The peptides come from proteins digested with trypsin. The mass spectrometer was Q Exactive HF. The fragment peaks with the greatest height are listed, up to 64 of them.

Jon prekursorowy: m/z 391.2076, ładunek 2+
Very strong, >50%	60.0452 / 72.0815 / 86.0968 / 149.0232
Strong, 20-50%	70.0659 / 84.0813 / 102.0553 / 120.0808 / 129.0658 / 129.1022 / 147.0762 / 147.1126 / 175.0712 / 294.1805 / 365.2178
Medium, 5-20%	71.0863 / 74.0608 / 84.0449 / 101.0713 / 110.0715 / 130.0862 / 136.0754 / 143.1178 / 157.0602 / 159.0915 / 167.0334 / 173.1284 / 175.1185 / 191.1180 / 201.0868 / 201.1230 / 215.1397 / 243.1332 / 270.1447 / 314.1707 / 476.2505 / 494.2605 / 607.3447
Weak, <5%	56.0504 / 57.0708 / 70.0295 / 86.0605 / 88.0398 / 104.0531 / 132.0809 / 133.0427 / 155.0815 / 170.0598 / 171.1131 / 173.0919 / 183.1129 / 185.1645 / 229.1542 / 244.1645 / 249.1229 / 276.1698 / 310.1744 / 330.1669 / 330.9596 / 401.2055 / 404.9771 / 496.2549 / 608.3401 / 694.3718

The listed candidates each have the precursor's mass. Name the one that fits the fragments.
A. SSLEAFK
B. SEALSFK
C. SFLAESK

A, that is, SSLEAFK. Matching the b and y ions to the spectrum gives 7 for A, 4 for B and 2 for C.

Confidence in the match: almost certain
Fragment ions:
* 60.0452 = a1
* 84.0449 = immonium E-18
* 84.0813 = immonium K-17
* 86.0968 = immonium L/I
* 102.0553 = immonium E
* 120.0808 = immonium F
* 129.1022 = y1-18
* 130.0862 = y1-17
* 147.0762 = a2
* 147.1126 = y1
* 157.0602 = b2-18
* 173.0919 = int. EA-28
* 173.1284 = int. SL-28
* 175.0712 = b2
* 183.1129 = int. SL-18
* 201.0868 = int. EA
* 201.1230 = int. SL
* 215.1397 = int. LE-28
* 243.1332 = int. LE
* 270.1447 = b3-18
* 276.1698 = y2-18
* 294.1805 = y2
* 314.1707 = int. LEA
* 330.1669 = int. SLE
* 365.2178 = y3
* 401.2055 = int. SLEA
* 476.2505 = y4-18
* 494.2605 = y4
* 607.3447 = y5
* 694.3718 = y6